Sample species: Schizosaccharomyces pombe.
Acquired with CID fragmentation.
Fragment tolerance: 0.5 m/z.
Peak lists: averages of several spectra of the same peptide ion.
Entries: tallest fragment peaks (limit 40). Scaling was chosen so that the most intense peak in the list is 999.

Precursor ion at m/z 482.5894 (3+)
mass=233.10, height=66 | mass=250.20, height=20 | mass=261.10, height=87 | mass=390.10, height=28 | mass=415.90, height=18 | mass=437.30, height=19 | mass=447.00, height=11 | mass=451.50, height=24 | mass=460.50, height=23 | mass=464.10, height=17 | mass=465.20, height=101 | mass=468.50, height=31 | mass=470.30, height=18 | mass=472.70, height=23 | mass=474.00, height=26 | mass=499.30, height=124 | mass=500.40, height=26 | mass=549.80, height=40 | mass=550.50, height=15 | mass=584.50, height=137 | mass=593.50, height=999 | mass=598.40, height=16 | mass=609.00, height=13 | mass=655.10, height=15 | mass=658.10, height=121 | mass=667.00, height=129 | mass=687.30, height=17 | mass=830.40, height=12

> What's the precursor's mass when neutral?
Computed: 1444.746 Da. Method: (m/z − 1.00728) × 3.

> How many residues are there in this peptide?
It has 12 residues.

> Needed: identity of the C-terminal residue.
It is arginine (R).

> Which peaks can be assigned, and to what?
y10(2+)	593.50
y10-18(2+)	584.50
y11(2+)	667.00
y4	499.30
y11-18(2+)	658.10
b8-18(2+)	465.20
b2	261.10
a2	233.10
y9(2+)	549.80
y8(2+)	468.50
y4 M+1	500.40

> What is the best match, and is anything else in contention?
IFSYAEHVPLNR
How sure: 99%